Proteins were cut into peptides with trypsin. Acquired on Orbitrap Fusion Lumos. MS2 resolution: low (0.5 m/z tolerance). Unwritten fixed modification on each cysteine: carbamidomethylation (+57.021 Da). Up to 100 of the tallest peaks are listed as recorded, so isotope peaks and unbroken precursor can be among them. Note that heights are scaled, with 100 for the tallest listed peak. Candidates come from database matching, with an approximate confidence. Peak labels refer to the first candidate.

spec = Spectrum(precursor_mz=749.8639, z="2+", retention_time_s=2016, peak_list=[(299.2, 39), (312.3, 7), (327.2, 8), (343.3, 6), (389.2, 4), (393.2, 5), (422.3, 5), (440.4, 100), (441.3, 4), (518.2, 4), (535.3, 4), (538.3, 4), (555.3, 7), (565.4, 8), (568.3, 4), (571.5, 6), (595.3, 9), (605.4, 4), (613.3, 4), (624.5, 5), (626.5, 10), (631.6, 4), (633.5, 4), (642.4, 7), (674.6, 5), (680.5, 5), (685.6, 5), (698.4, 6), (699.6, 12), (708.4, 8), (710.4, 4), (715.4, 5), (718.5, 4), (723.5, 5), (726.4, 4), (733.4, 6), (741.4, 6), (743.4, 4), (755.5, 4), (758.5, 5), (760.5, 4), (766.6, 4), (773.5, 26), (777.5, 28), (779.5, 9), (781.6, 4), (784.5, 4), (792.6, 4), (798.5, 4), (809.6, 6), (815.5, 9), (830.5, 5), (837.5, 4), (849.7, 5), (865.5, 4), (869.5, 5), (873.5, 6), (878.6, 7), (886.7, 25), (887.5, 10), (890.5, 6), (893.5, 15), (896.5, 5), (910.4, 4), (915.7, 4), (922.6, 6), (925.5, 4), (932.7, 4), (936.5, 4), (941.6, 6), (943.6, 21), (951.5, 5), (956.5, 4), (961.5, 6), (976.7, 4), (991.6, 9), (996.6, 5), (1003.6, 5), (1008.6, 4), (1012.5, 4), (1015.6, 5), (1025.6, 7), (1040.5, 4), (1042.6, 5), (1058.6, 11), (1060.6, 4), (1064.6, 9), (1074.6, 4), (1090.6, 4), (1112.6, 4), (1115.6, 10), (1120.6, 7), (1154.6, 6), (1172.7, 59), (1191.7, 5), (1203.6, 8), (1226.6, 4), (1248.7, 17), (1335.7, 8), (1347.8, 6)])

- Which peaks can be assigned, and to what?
  299.2 a2; 327.2 b2; 343.3 y3; 422.3 y4-18; 440.4 y4; 441.3 b4; 555.3 y5; 595.3 b6-18; 613.3 b6; 626.5 y6; 708.4 b7-18; 726.4 b7; 755.5 y7-18; 773.5 y7; 869.5 y8-17; 873.5 b8; 886.7 y8; 887.5 y8 iso1; 943.6 y9; 1058.6 y10; 1115.6 y11; 1154.6 y12-18; 1172.7 y12; 1335.7 y13

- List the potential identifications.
  1) YYGGDGLFADPPVK: 99%

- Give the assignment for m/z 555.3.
  m/z 555.3 is assigned as y5, that is, the last 5 residues (DPPVK), charge 1+.

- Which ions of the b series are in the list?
  b2, b4, b6, b7 and b8.

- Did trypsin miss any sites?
  Zero.